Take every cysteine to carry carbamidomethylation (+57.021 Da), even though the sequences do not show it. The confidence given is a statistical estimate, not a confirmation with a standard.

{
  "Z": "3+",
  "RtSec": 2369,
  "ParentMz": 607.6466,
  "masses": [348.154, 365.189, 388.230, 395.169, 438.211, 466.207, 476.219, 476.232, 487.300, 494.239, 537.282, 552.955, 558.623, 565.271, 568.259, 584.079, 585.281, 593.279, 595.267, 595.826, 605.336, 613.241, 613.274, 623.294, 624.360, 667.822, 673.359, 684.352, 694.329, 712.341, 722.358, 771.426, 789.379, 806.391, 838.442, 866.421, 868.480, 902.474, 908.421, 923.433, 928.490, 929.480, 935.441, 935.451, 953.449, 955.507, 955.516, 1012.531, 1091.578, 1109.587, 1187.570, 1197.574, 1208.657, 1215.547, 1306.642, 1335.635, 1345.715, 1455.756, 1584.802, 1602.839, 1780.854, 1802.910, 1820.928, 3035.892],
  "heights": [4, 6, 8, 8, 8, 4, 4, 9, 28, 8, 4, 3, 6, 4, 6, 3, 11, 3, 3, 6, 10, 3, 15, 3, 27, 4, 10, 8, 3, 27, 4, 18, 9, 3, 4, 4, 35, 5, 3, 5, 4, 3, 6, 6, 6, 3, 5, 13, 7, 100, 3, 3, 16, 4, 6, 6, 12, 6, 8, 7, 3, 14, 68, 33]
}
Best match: FAEQHVPGSPFHVNVR [high]
PTMs: none
Theoretical neutral mass: 1819.9118 Da
Intensity explained: 74%
Bonds covered: 13 of 15
Peaks accounted for: 388.230 -> y3, 487.300 -> y4, 624.360 -> y5, 771.426 -> y6, 868.480 -> y7, 955.507 -> y8, 1012.531 -> y9, 1109.587 -> y10, 1208.657 -> y11, 1345.715 -> y12, 673.359 -> y12++, 1602.839 -> y14, 558.623 -> y15+++, 348.154 -> b3, 476.219 -> b4, 613.274 -> b5, 712.341 -> b6, 866.421 -> b8, 953.449 -> b9, 1197.574 -> b11, 667.822 -> b12++, 1091.578 -> y10-H2O, 595.826 -> y11-H2O++, 1455.756 -> y13-H2O, 1584.802 -> y14-H2O, 595.267 -> b5-H2O, 694.329 -> b6-H2O, 935.441 -> b9-H2O, 585.281 -> a5, 684.352 -> a6, 1820.928 -> p, 395.169 -> int. EQH, 466.207 -> int. AEQH, 494.239 -> int. EQHV, 623.294 -> int. PGSPFH

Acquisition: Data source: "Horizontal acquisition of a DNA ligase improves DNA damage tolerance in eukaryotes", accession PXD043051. Sample species: Adineta vaga. Recorded for this sample: material: whole animal soluble protein extract. For digestion, trypsin was used. Note that the instrument was timsTOF Pro.